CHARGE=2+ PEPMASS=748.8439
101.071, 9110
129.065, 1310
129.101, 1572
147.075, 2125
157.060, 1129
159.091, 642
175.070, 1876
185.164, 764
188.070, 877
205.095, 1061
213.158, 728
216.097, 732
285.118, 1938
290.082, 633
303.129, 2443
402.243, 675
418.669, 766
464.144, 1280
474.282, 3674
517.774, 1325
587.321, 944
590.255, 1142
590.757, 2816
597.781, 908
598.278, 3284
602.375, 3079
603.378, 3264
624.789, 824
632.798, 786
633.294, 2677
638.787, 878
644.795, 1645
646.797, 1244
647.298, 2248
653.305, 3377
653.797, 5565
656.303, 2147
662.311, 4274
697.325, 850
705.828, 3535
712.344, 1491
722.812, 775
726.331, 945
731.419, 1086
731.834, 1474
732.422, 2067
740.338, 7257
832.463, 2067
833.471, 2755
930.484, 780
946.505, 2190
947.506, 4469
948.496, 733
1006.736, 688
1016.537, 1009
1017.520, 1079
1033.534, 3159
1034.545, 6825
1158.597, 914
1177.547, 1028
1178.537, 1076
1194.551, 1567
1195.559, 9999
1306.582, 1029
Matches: {"SSQC(cam)SN(deam)TEKRLW": 0.90}
PTMs: carbamidomethylation on C4 and deamidation on N6
Formula: C61H97N19O23S
Calculated mass: 1495.6725 Da
Share of listed intensity explained: 34%
Measured neutral mass: 1495.673 Da
Order not fixed by the main ion series: C4-N6
Ions assigned:
101.071, 9110 [Imm-Q]
129.065, 1310 [?]
129.101, 1572 [?]
147.075, 2125 [a2+]
157.060, 1129 [b2-H2O+]
159.091, 642 [Imm-W]
175.070, 1876 [b2+]
185.164, 764 [?]
188.070, 877 [?]
205.095, 1061 [y1+]
213.158, 728 [?]
216.097, 732 [?]
285.118, 1938 [b3-H2O+]
290.082, 633 [?]
303.129, 2443 [b3+]
402.243, 675 [?]
418.669, 766 [?]
464.144, 1280 [int. C(cam)SN(deam)T]
474.282, 3674 [y3+]
517.774, 1325 [?]
587.321, 944 [?]
590.255, 1142 [b10++]
590.757, 2816 [?]
597.781, 908 [y9++]
598.278, 3284 [?]
602.375, 3079 [y4+]
603.378, 3264 [?]
624.789, 824 [?]
632.798, 786 [?]
633.294, 2677 [?]
638.787, 878 [?]
644.795, 1645 [?]
646.797, 1244 [b11++]
647.298, 2248 [?]
653.305, 3377 [y10-NH3++]
653.797, 5565 [?]
656.303, 2147 [?]
662.311, 4274 [?]
697.325, 850 [?]
705.828, 3535 [?]
712.344, 1491 [?]
722.812, 775 [?]
726.331, 945 [?]
731.419, 1086 [y5+]
731.834, 1474 [?]
732.422, 2067 [?]
740.338, 7257 [prec-NH3++]
832.463, 2067 [y6+]
833.471, 2755 [?]
930.484, 780 [?]
946.505, 2190 [?]
947.506, 4469 [?]
948.496, 733 [?]
1006.736, 688 [?]
1016.537, 1009 [?]
1017.520, 1079 [?]
1033.534, 3159 [?]
1034.545, 6825 [?]
1158.597, 914 [?]
1177.547, 1028 [?]
1178.537, 1076 [?]
1194.551, 1567 [y9+]
1195.559, 9999 [?]
1306.582, 1029 [?]

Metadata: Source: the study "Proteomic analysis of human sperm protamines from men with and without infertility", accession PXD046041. The sample derives from Homo sapiens. The enzyme used for digestion was chymotrypsin. The mass spectrometer used for acquisition was Orbitrap Fusion Lumos.